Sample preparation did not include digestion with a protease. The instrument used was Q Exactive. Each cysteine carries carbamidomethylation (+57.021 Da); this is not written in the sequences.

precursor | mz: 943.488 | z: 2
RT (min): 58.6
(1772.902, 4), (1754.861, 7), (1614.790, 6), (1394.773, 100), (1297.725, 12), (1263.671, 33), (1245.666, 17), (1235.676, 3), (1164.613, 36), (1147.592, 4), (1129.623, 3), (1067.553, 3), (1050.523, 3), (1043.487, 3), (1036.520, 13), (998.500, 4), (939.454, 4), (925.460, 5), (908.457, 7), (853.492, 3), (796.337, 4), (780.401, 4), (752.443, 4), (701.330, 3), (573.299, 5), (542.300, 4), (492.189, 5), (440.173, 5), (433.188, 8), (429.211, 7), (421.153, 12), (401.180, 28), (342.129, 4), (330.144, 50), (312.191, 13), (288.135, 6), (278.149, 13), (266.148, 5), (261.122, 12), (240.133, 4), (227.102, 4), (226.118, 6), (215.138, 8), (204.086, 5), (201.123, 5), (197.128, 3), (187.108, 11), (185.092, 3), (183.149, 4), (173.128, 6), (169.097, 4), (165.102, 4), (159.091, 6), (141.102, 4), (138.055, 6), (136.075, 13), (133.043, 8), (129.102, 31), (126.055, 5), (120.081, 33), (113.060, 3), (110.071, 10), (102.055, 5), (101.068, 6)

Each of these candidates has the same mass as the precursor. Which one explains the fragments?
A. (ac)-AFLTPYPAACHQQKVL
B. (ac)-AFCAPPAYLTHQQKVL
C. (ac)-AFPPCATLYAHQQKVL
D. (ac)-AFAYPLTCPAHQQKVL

Best fit: B
For the b and y ions, the match counts are 4 for A, 10 for B, 4 for C and 4 for D.

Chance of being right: 0.99
Interpreted peaks: imm. H at 110.07, imm. F at 120.08, imm. C(cam) at 133.04, imm. Y at 136.08, b(2) at 261.12, int(APP) at 266.15, b(3) at 421.15, int(PPAY) at 429.21, b(4) at 492.19, y(6) at 752.44, y(7) at 853.49, y(9) at 1129.62, y(11) at 1297.73, y(12) at 1394.77, b(15) at 1754.86, y(15) at 1772.90